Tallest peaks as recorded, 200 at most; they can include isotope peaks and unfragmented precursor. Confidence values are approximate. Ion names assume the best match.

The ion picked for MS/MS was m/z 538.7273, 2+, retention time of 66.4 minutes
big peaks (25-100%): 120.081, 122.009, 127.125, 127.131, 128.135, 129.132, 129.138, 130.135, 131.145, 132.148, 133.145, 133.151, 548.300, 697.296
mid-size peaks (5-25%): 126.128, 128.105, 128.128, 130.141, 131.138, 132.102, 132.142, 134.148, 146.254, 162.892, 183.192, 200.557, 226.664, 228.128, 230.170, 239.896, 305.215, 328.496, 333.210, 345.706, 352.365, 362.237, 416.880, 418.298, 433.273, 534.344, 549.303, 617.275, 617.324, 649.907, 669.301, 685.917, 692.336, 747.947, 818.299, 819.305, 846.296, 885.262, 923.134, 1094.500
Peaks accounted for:
b1 +[TMTpro]-G 362.24
b2 +A 433.27
b3 +D 548.30
b4 +C[Methylthio] 697.30
b5 +C[Methylthio] 846.30
a4 669.30
a5 818.30
whole tag 305.22
reporter ion 126.13
reporter ion 127.13
reporter ion 127.13
reporter ion 128.13
reporter ion 128.14
reporter ion 129.13
reporter ion 129.14
reporter ion 130.14
reporter ion 130.14
reporter ion 131.14
reporter ion 131.15
reporter ion 132.14
reporter ion 132.15
reporter ion 133.15
reporter ion 133.15
reporter ion 134.15
b3 isotope 549.30
a5 isotope 819.31
Candidate peptides:
1. [TMTpro]-GADC[Methylthio]C[Methylthio]VL - 95%
Precursor error: -8.8 ppm
Matched intensity: 69%
Bond coverage: 5 of 6
Taxon: Homo sapiens
Neutral mass: 1075.440 Da
Peptide ends: one end was not made by the enzyme
Order not shown by the fragments: V6-L7

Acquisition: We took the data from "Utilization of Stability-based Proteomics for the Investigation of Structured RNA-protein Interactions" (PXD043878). Sampled organism(s): Homo sapiens. Peptides were generated by digestion with trypsin. Mass spectrometer: Orbitrap Exploris 480. Fragmentation method: HCD.